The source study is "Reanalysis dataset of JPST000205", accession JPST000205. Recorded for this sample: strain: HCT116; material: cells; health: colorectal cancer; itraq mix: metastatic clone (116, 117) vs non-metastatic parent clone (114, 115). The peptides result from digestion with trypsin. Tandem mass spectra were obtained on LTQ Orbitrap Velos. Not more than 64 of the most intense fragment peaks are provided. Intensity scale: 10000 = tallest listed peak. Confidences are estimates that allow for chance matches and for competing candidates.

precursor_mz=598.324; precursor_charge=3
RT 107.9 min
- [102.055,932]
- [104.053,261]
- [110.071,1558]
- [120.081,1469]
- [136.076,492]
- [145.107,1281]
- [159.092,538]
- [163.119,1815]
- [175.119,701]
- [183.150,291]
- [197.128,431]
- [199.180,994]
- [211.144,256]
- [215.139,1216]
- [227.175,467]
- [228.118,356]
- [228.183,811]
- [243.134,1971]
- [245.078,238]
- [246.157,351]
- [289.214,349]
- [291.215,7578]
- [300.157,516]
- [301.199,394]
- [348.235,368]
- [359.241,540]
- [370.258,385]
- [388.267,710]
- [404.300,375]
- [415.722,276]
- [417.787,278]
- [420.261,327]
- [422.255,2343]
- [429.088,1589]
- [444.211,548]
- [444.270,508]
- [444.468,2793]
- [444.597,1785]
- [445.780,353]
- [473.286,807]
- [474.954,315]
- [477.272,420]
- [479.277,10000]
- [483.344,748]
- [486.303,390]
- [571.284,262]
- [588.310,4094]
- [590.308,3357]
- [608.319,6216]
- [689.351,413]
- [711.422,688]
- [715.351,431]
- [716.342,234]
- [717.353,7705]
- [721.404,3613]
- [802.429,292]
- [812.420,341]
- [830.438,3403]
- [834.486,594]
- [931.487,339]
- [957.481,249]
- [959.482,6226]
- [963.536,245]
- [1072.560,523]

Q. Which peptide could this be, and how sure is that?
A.
  (+144.10)-TLNDELEIIEGMK(+144.10), probability 0.99

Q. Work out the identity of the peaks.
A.
ion	m/z
imm. E	102.055
imm. M	104.053
internal II-CO	199.180
internal EL-CO	215.139
internal II	227.175
internal EL	243.134
internal DE	245.078
b1	246.157
y1	291.215
internal IEG	300.157
b2	359.241
y2	422.255
b3	473.286
y3	479.277
b4-NH3	571.284
b4	588.310
y4-H2O	590.308
y4	608.319
b5	717.353
y5	721.404
b6-H2O	812.420
b6	830.438
y6	834.486
a7	931.487
b7	959.482
y7	963.536
b8	1072.560